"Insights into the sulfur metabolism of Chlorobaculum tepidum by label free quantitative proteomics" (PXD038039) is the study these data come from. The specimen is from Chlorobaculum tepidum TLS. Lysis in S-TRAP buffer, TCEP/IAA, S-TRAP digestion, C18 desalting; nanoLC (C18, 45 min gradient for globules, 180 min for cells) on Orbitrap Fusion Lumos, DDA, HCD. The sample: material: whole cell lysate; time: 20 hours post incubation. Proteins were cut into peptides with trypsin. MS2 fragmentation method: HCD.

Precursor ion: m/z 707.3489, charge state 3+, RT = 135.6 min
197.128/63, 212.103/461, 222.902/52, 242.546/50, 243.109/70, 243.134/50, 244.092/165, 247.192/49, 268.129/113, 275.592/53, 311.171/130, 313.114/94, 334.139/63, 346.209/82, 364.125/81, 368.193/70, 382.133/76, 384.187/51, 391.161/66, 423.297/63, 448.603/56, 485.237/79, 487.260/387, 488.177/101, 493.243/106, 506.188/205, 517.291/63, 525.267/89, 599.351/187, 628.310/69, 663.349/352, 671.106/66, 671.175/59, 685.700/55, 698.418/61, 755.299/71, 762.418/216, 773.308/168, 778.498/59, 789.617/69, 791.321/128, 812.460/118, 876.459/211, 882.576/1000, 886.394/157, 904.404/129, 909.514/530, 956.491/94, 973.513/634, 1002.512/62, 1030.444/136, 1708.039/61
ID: N(+0.98)GAFDPSTIGSVPNVGLM(+15.99)AQK
Confidence in the match: very high
Modifications: deamidation on N1 and oxidation on M18
Calculated mass: 2119.0256 Da
Share of listed intensity explained: 66%
Backbone bonds with an ion: 11 of 20
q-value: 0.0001
Protein: Isocitrate dehydrogenase [NADP] (icd, Q8KFH5)
Residues: 397-417
Order not shown by the fragments: N1-A3, P6-T8, G10-V12, G16-L17, A19-K21
Assigned peaks: y3 at 346.21 | y4 at 493.24 | y6 at 663.35 | y7 at 762.42 | y8 at 876.46 | y9 at 973.51 | y9(2+) at 487.26 | b3 at 244.09 | b4 at 391.16 | b5 at 506.19 | b8 at 791.32 | b9 at 904.40 | y6-CH4SO at 599.35 | y7-CH4SO at 698.42 | y8-CH4SO at 812.46 | y9-CH4SO at 909.51 | y9-NH3 at 956.49 | b5-H2O at 488.18 | b8-H2O at 773.31 | b9-H2O at 886.39 | b11-H2O at 1030.44 | internal-VP at 197.13 | internal-PN at 212.10 | internal-VPN at 311.17 | internal-AFD at 334.14 | internal-PNVG at 368.19 | internal-PNVGLM(+15.99) at 628.31